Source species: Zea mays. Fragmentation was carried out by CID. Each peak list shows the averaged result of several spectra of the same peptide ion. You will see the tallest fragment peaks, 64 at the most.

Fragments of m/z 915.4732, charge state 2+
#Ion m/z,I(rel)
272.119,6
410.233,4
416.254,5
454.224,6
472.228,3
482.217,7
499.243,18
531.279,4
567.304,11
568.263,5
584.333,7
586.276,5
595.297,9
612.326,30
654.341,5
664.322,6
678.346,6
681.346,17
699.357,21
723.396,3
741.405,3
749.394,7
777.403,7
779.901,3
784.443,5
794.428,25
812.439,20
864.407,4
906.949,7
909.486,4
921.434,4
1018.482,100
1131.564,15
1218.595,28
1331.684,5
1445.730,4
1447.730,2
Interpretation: AAEINLSLPGDAFDAVAR, probability 99%
PTMs: none
Bonds covered: 12 of 17
Order not shown by the fragments: A1-E3, A15-R18
Identified fragments: {"272.119": "b3", "416.254": "y4", "482.217": "b5-NH3", "499.243": "b5", "531.279": "y5", "584.333": "a6", "595.297": "b6-NH3", "612.326": "b6", "678.346": "y6", "681.346": "b7-H2O", "699.357": "b7", "749.394": "y7", "779.901": "y15^2", "784.443": "a8", "794.428": "b8-H2O", "812.439": "b8", "864.407": "y8", "906.949": "p-NH3^2", "909.486": "b9", "921.434": "y9", "1018.482": "y10", "1131.564": "y11", "1218.595": "y12", "1331.684": "y13", "1445.730": "y14"}